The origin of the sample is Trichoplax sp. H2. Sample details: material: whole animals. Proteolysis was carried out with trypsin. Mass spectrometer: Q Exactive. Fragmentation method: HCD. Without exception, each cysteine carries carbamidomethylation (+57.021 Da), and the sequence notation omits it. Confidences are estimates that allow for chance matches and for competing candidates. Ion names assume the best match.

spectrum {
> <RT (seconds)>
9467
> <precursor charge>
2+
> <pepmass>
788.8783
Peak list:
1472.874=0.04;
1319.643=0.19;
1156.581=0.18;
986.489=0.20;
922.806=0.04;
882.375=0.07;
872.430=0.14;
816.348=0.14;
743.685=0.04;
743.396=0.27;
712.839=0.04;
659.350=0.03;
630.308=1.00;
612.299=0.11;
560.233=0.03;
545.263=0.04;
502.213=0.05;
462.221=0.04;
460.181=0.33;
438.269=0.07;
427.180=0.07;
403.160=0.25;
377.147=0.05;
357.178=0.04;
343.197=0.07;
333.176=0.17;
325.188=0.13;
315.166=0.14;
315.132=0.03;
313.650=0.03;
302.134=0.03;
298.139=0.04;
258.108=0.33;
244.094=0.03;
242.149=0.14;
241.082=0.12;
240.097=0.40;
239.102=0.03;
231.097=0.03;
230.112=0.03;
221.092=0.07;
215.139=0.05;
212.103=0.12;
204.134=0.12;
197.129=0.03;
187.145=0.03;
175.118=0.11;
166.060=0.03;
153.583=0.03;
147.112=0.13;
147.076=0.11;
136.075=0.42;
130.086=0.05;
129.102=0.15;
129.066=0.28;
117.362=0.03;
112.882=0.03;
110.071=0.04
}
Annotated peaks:
y1+ +K 147.112
y2+ +G 204.134
y3+ +E 333.176
y4+ +E 462.221
y6+ +PA 630.308
y7+ +L 743.396
y8+ +E 872.430
y11+ +GLN 1156.581
y12+ +Y 1319.643
b2+ +EQ 258.108
y1-H2O+ 129.102
y1-NH3+ 130.086
y3-H2O+ 315.166
y6-H2O+ 612.299
b2-H2O+ 240.097
b2-NH3+ 241.082
b3-H2O+ 403.160
b4-H2O+ 460.181
b7-H2O+ 816.348
a2+ 230.112
int YG 221.092
int NE 244.094
int PAE 298.139
int LNE 357.178
int PAEE 427.180
imm. Y 136.075
Leading candidate: EQYGLNELPAEEGK - confident
Modified residues: none | Theoretical neutral mass: 1575.7417 Da | Precursor mass error: +0.2 ppm | Matched intensity: 71% | Cleavages seen: 9 of 13 | Protein: Calcium-transporting ATPase (TRIADDRAFT_28963, B3S4L8) | Position in protein: 34-47 | Precursor neutral mass: 1575.742 Da